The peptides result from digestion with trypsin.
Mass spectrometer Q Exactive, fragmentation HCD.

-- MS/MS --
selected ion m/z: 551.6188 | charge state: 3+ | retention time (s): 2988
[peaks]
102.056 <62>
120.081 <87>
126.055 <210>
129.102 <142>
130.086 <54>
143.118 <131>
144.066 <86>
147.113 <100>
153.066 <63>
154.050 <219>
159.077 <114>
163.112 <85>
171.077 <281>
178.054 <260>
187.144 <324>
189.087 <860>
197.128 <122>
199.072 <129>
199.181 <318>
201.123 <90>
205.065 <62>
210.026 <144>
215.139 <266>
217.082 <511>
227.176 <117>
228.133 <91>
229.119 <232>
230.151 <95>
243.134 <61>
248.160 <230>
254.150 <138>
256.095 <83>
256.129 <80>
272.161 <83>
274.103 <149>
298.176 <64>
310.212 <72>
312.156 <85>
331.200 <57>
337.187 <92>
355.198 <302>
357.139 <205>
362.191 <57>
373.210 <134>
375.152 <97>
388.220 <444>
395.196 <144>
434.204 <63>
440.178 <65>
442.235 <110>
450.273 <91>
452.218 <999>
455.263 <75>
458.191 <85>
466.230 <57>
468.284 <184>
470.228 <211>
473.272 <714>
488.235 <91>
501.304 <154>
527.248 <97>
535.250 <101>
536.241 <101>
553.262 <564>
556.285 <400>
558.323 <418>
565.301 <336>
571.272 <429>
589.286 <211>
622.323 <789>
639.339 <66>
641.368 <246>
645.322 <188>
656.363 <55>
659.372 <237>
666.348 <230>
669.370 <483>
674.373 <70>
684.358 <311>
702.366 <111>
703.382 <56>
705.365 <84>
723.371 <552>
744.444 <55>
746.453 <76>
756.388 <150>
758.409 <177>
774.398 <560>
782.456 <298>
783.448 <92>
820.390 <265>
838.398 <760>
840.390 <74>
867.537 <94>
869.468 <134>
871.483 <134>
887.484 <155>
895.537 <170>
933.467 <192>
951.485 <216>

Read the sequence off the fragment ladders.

The 3+ precursor ion, m/z 551.6188, has neutral mass 1651.835 Da.

With water plus a proton (19.018) as the starting point, the y ladder from the C-terminus reads:
y1 147.113: +128.095 = K
y2 248.160: +101.047 = T
y3 395.196: +147.036 = M(+15.99)
y4 452.218: +57.022 = G
y5 565.301: +113.083 = L/I
y6 622.323: +57.022 = G
y7 723.371: +101.048 = T
y8 838.398: +115.027 = D
y9 951.485: +113.087 = L/I
MH+ - last y ion: 701.36 = a stretch of undetermined residues

b series | from N-terminus | start H+ (1.007):
b2 217.082: +216.075 = tentatively D + T, or E + S, order unknown
b3 274.103: +57.021 = G
b4 375.152: +101.049 = T
b5 488.235: +113.083 = L/I
b6 589.286: +101.051 = T
b7 702.366: +113.080 = L/I

Sequence with mass gaps: {216.075}GTLTLLDTGLGM(ox)TK. Any L could be I.

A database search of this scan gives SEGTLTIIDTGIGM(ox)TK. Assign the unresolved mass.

216.075: SE, 216.075 by calculation
Total: 1651.834 Da calculated, 1651.835 Da from the precursor.

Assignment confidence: 0.99
Assigned peaks:
102.06  Imm-E
129.10  y(1)-H2O
130.09  y(1)-NH3
147.11  y(1)
159.08  int GT
187.14  int TL-CO
189.09  a(2)
197.13  int TL-H2O
199.07  b(2)-H2O
199.18  int II-CO
201.12  int ID-CO
205.07  int GM(ox)
215.14  int TL
217.08  b(2)
227.18  int II
228.13  int GIG
229.12  int ID
230.15  y(2)-H2O
248.16  y(2)
254.15  int GTL-H2O
256.10  b(3)-H2O
272.16  int GTL
274.10  b(3)
331.20  y(3)-CH4SO
357.14  b(4)-H2O
362.19  y(7)^2
373.21  int GTLT
375.15  b(4)
388.22  y(4)-CH4SO
395.20  y(3)
434.20  y(4)-H2O
452.22  y(4)
470.23  b(5)-H2O
488.24  b(5)
501.30  y(5)-CH4SO
558.32  y(6)-CH4SO
565.30  y(5)
571.27  b(6)-H2O
589.29  b(6)
622.32  y(6)
659.37  y(7)-CH4SO
674.37  a(7)
684.36  b(7)-H2O
702.37  b(7)
705.37  y(7)-H2O
723.37  y(7)
774.40  y(15)-H2O^2
820.39  y(8)-H2O
838.40  y(8)
887.48  y(9)-CH4SO
933.47  y(9)-H2O
951.49  y(9)
Likely co-fragmented peptide: RGDINILLLGDPGTAK [z=3] - y(5) 473.27, b(5) 556.29, y(7) 645.32, b(6) 669.37, y(8) 758.41, b(7) 782.46, y(9) 871.48, b(8) 895.54